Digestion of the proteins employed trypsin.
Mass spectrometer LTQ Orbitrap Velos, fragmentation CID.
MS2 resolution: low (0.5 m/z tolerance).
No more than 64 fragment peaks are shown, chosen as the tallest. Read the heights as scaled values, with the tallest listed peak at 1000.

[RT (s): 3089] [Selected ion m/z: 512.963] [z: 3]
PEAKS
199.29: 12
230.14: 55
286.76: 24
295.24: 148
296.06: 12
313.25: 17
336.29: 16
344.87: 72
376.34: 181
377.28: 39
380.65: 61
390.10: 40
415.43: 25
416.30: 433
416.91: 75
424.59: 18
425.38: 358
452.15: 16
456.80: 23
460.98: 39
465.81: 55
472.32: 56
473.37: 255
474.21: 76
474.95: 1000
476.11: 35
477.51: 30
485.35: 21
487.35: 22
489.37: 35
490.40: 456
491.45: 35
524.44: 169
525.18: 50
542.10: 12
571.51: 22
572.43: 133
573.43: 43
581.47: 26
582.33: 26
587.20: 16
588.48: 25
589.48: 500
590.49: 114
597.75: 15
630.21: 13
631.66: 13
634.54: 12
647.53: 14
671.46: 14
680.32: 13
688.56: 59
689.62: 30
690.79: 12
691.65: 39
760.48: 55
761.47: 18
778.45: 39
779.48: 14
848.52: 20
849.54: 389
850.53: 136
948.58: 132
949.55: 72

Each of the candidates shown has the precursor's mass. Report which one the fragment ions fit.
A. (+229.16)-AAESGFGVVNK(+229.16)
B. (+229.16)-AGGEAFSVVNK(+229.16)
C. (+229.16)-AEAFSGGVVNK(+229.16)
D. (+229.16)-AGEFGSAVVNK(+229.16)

D fits best. Matched b and y fragment ions: 11 for A, 10 for B, 8 for C and 14 for D.

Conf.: 99%
Peak annotations: 295.24 = y3++ | 344.87 = y4++ | 376.34 = y1 | 377.28 = y1 iso1 | 416.30 = b7-H2O++ | 425.38 = b7++ | 465.81 = b8-H2O++ | 473.37 = y2-NH3 | 474.21 = y2-NH3 iso1 | 474.95 = b8++ | 487.35 = b3 | 490.40 = y2 | 491.45 = y2 iso1 | 524.44 = b9++ | 571.51 = y3-H2O | 572.43 = y3-NH3 or b10-H2O++ | 589.48 = y3 | 688.56 = y4 | 689.62 = y4 iso1 | 760.48 = b6-H2O | 761.47 = b6-H2O iso1 | 778.45 = b6 | 779.48 = b6 iso1 | 849.54 = b7 | 850.53 = b7 iso1 | 948.58 = b8 | 949.55 = b8 iso1